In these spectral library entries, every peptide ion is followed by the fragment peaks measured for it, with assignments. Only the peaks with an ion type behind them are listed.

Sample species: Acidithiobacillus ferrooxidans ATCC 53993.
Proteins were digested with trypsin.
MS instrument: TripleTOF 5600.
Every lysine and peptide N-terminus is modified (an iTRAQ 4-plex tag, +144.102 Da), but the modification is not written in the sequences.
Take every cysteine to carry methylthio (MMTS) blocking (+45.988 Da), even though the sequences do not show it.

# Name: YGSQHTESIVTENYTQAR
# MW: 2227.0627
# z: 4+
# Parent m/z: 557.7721
Product m/z & I(rel) & assignment \\
580.285 & 100 & b4 \\
1017.455 & 85 & b8-NH3 \\
475.259 & 70 & y4 \\
1034.461 & 62 & b8 \\
508.725 & 55 & b8-H2O++ \\
818.395 & 50 & b6 \\
929.411 & 38 & b7-H2O \\
638.332 & 38 & y5 \\
562.275 & 36 & b4-H2O \\
452.233 & 36 & b3 \\
110.071 & 35 & imm H \\
434.216 & 35 & b3-H2O \\
175.120 & 34 & y1 \\
136.075 & 32 & imm Y \\
717.346 & 32 & b5 \\
947.417 & 31 & b7 \\
246.157 & 25 & y2 \\
401.182 & 22 & b6-NH3++ \\
1129.533 & 21 & b9-H2O \\
357.182 & 20 & y3-NH3 \\
374.216 & 20 & y3 \\
102.055 & 18 & imm E \\
496.216 & 16 & internal-QHTE \\
308.168 & 15 & b1 \\
239.115 & 15 & internal-HT \\
400.693 & 15 & b6-H2O++ \\
158.094 & 15 & y1-NH3 \\
752.382 & 15 & y6 \\
$$$$
How sure: firm

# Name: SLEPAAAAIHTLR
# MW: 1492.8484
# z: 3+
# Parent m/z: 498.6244
Product m/z & I(rel) & assignment \\
474.264 & 100 & b3 \\
110.073 & 57 & imm H \\
526.307 & 39 & y4 \\
642.354 & 36 & b5 \\
345.224 & 28 & b2 \\
713.399 & 26 & b6 \\
175.119 & 25 & y1 \\
446.271 & 22 & a3 \\
571.320 & 20 & b4 \\
145.111 & 19 & intact tag \\
923.532 & 17 & y9 \\
852.516 & 17 & y8 \\
781.478 & 16 & y7 \\
389.252 & 16 & y3 \\
639.389 & 15 & y5 \\
158.093 & 14 & y1-NH3 \\
509.288 & 13 & y4-NH3 \\
614.358 & 12 & a5 \\
784.417 & 11 & b7 \\
232.145 & 11 & b1 \\
685.395 & 9 & a6 \\
288.207 & 9 & y2 \\
$$$$
How sure: firm

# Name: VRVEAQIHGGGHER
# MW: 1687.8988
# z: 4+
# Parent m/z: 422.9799
Product m/z & I(rel) & assignment \\
110.071 & 100 & imm H \\
827.482 & 70 & b6 \\
612.284 & 59 & y6 \\
628.391 & 56 & b4 \\
699.425 & 27 & b5 \\
600.397 & 27 & a4 \\
383.253 & 23 & b2-NH3 \\
671.432 & 22 & a5 \\
555.264 & 21 & y5 \\
611.367 & 17 & b4-NH3 \\
309.129 & 16 & internal-HGGG \\
482.322 & 15 & b3-NH3 \\
175.119 & 14 & y1 \\
252.111 & 11 & internal-HGG \\
145.110 & 10 & intact tag \\
304.165 & 9 & y2 \\
595.254 & 8 & y6-NH3 \\
682.400 & 8 & b5-NH3 \\
749.349 & 7 & y7 \\
538.244 & 5 & y5-NH3 \\
249.099 & 5 & internal-HE-H2O \\
267.108 & 5 & internal-HE \\
350.215 & 5 & b5++ \\
400.276 & 4 & b2 \\
594.278 & 3 & y6-H2O \\
$$$$
How sure: firm

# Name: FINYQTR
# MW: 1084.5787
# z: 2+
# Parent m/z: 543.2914
Product m/z & I(rel) & assignment \\
1085.587 & 100 & prec \\
794.419 & 90 & y6 \\
681.333 & 90 & y5 \\
145.111 & 58 & intact tag \\
519.310 & 47 & b3 \\
292.176 & 46 & b1 \\
264.186 & 27 & a1 \\
405.257 & 25 & b2 \\
175.121 & 25 & y1 \\
567.291 & 22 & y4 \\
664.307 & 20 & y5-NH3 \\
387.202 & 20 & y3-NH3 \\
491.311 & 16 & a3 \\
777.374 & 15 & y6-NH3 \\
158.092 & 14 & y1-NH3 \\
534.292 & 13 & prec-H2O++ \\
120.082 & 10 & imm F \\
377.267 & 9 & a2 \\
$$$$
How sure: firm

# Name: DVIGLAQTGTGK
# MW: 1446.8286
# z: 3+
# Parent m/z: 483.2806
Product m/z & I(rel) & assignment \\
529.312 & 100 & b4 \\
260.138 & 72 & b1 \\
359.205 & 67 & b2 \\
642.391 & 46 & b5 \\
506.311 & 43 & y4 \\
348.239 & 40 & y2 \\
291.219 & 34 & y1 \\
472.290 & 33 & b3 \\
607.354 & 30 & y5 \\
449.285 & 27 & y3 \\
331.215 & 27 & a2 \\
614.401 & 21 & a5 \\
444.291 & 21 & a3 \\
488.296 & 16 & y4-H2O \\
145.109 & 14 & intact tag \\
589.346 & 12 & y5-H2O \\
713.438 & 9 & b6 \\
718.391 & 8 & y6-NH3 \\
431.268 & 8 & y3-H2O \\
735.414 & 4 & y6 \\
$$$$
How sure: firm

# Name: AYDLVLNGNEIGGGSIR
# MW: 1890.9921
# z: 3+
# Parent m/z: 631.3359
Product m/z & I(rel) & assignment \\
494.239 & 100 & b3 \\
607.320 & 73 & b4 \\
546.297 & 71 & y6 \\
706.386 & 44 & b5 \\
659.387 & 42 & y7 \\
136.076 & 39 & imm Y \\
585.289 & 18 & y12-NH3++ \\
788.427 & 16 & y8 \\
216.147 & 13 & b1 \\
175.120 & 12 & y1 \\
819.479 & 12 & b6 \\
1056.520 & 11 & y11-NH3 \\
579.329 & 11 & a4 \\
271.173 & 9 & y2-NH3 \\
770.413 & 8 & y8-H2O \\
$$$$
How sure: firm